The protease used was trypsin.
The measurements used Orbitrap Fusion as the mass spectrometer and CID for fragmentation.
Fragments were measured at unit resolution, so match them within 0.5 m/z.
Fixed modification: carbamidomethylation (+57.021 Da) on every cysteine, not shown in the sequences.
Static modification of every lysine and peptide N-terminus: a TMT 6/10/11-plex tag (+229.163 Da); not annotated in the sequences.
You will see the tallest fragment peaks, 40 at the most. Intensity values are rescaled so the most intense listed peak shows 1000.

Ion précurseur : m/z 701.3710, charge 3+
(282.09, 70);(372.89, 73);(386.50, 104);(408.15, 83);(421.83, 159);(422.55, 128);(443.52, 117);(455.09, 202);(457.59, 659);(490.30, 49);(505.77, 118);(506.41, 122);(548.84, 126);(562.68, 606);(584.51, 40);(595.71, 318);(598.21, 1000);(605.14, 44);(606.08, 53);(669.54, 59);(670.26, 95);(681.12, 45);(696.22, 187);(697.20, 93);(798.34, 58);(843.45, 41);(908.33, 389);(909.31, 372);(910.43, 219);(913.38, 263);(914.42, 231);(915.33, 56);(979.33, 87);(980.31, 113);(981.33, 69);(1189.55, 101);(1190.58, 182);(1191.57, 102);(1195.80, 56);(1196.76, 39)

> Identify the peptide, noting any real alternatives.
RGISQAAPLAPDYCPTR
Confidence: near certain
Not ruled out: nothing close

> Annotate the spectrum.
- 696.22: y5
- 908.33: y7
- 979.33: y8
- 490.30: y8++
- 1189.55: y10
- 595.71: y10++
- 386.50: b5++
- 421.83: b6++
- 457.59: b7++
- 505.77: b8++
- 562.68: b9++
- 598.21: b10++
- 697.20: y5 isotope